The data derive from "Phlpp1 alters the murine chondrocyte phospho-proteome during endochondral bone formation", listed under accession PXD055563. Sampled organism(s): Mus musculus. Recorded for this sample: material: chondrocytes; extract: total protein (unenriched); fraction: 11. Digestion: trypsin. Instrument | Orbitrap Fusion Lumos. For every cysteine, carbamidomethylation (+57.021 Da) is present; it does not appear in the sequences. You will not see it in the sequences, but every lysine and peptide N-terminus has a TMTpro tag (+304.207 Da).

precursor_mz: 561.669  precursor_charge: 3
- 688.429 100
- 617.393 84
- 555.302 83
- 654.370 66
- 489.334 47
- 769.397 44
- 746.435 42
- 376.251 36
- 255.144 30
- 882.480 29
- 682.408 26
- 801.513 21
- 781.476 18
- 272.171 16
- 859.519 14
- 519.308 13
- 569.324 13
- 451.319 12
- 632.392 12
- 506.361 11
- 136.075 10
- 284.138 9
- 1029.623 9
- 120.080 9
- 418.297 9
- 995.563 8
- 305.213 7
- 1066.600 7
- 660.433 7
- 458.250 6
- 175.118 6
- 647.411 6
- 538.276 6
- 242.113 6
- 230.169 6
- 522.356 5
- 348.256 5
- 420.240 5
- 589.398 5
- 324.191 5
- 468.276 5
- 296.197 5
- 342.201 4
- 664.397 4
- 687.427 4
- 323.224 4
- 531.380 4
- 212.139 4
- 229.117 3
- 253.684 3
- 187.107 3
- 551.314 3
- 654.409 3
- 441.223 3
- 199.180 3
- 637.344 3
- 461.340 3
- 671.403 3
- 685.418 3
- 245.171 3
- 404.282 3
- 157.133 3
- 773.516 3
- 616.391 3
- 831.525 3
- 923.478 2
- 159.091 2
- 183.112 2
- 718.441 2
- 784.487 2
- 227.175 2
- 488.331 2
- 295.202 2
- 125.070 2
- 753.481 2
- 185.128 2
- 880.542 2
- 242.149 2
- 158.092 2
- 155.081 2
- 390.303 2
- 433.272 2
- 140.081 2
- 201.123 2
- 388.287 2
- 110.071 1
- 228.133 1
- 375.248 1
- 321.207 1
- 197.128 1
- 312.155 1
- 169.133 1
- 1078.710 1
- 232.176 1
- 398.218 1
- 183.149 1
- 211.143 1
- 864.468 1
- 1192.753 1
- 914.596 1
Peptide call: ALQALLDVPWPR, 99%
Modified residues: only the fixed ones | Elemental formula: C73[13C]7H128N18[15N]2O19 | Calculated mass: 1681.9840 Da | Backbone bonds with an ion: 11 of 11 | Protein match: HEAT repeat-containing protein 5A (Heatr5a, Q5PRF0) | Position in protein: 1582-1593 | Taxon: Mus musculus | Order not fixed by the main ion series: none
Peak annotations: 157.133 (internal-AL-CO), 158.092 (y1-NH3), 159.091 (immonium W), 169.133 (internal-VP-CO), 175.118 (y1), 185.128 (internal-AL), 197.128 (internal-VP), 199.180 (internal-LL-CO), 201.123 (internal-LD-CO), 227.175 (internal-LL), 229.117 (internal-LD), 242.149 (internal-LQ), 255.144 (y2-NH3), 272.171 (y2), 284.138 (internal-PW), 305.213 (cleaved tag), 312.155 (internal-DVP), 342.201 (internal-LLD), 348.256 (a1), 376.251 (b1), 441.223 (y3-NH3), 458.250 (y3), 461.340 (a2), 489.334 (b2), 538.276 (y4-NH3), 555.302 (y4), 589.398 (a3), 617.393 (b3), 637.344 (y5-NH3), 654.370 (y5), 660.433 (a4), 671.403 (b4-NH3), 688.429 (b4), 769.397 (y6), 773.516 (a5), 784.487 (b5-NH3), 801.513 (b5), 864.468 (y7-H2O), 882.480 (y7), 914.596 (b6), 995.563 (y8), 1029.623 (b7), 1066.600 (y9)